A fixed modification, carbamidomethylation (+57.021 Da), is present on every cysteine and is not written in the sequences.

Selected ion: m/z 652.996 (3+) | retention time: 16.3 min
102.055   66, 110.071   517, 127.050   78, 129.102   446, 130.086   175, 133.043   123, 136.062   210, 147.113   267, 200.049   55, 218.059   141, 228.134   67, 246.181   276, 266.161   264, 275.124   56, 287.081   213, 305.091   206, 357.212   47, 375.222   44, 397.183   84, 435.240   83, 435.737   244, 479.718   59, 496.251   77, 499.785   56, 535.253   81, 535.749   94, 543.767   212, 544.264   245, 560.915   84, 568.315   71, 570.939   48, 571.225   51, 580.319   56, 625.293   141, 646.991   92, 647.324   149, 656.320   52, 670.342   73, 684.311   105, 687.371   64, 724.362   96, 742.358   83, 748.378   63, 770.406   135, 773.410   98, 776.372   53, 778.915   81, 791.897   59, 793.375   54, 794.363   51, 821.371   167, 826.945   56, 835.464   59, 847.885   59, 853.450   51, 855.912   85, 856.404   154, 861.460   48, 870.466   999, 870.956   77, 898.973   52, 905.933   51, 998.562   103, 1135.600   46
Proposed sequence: CGSLGN[Ammonia-loss]IHHKPGGGQVEVK
Match probability: 0.65
Precursor neutral mass: 1955.966 Da
Peak annotations: 147.11 is y1, 246.18 is y2, 375.22 is y3, 773.41 is y8, 870.47 is y9, 435.74 is y9++, 998.56 is y10, 499.79 is y10++, 568.32 is y11++, 770.41 is y15++, 826.95 is y16++, 898.97 is y18++, 218.06 is b2, 305.09 is b3, 544.26 is b10++, 856.40 is b17++, 905.93 is b18++, 129.10 is y1-H2O, 130.09 is y1-NH3, 357.21 is y3-H2O, 853.45 is y9-NH3, 861.46 is y17-H2O++, 200.05 is b2-H2O, 287.08 is b3-H2O, 535.25 is b10-H2O++, 535.75 is b10-NH3++, 847.89 is b17-NH3++, 133.04 is a1, 646.99 is p-H2O+++, 647.32 is p-NH3+++, 228.13 is internal QV, 266.16 is internal HK, 275.12 is internal HH, 397.18 is internal PGGGQ, 496.25 is internal PGGGQV, 102.06 is imm E, 110.07 is imm H

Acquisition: The sample originates from Homo sapiens. Conditions of this sample: material: recombinant tau 0N4R protein; genotype: wild type tau; treatment: PKA then SAPK4 phosphorylation. Proteolysis: trypsin. Instrument = Q Exactive.